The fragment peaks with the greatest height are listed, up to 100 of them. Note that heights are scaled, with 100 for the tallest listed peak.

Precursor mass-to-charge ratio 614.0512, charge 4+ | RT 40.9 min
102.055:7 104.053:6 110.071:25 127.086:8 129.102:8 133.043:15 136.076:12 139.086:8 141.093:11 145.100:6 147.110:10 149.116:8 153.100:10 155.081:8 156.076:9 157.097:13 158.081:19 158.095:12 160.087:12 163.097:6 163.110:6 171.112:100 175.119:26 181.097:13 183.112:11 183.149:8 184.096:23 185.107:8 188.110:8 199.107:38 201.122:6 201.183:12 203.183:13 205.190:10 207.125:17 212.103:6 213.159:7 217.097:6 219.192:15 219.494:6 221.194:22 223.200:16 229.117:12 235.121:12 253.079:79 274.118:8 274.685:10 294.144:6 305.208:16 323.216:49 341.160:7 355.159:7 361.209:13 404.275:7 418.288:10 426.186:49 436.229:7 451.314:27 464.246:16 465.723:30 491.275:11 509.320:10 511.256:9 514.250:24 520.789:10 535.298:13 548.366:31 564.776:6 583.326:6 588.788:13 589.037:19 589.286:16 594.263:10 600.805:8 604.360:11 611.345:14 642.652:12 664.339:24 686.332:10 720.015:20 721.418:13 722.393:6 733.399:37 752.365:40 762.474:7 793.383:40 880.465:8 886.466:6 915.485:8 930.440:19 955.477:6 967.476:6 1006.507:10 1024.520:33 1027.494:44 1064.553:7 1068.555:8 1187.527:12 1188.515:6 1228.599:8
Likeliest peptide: (itraq8)-TPPTMSSFLC(cam)PHEEVFNR, probability 99%
PTMs: an iTRAQ 8-plex tag on the N-terminus and carbamidomethylation on C10
Chemical formula: C101[13C]7H165N28[15N]O32S2
Precursor mass error: -2.7 ppm
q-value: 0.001
Cleavage: one end was not made by the enzyme
Residues whose order the peaks leave open: T1-S7, F8-L9, F16-N17
Ion assignments: {"1027.49": "y8", "793.38": "y6", "465.72": "y7++", "175.12": "y1", "110.07": "imm. H", "514.25": "y8++", "664.34": "y5", "930.44": "y7", "133.04": "imm. C(cam)", "535.30": "y4", "1187.53": "y9", "1006.51": "b7", "594.26": "y9++", "436.23": "y3", "102.06": "imm. E", "104.05": "imm. M"}

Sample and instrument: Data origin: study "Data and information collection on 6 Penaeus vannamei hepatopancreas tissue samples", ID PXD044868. Sample: Penaeus vannamei. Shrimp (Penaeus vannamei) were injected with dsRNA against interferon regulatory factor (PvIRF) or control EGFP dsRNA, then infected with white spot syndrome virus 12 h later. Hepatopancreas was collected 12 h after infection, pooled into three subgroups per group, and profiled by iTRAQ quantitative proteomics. Sample conditions: material: hepatopancreas; treatment: white spot syndrome virus infection; time: 12 h post infection. Digested with trypsin. Measurements were performed with Q Exactive HF as the instrument.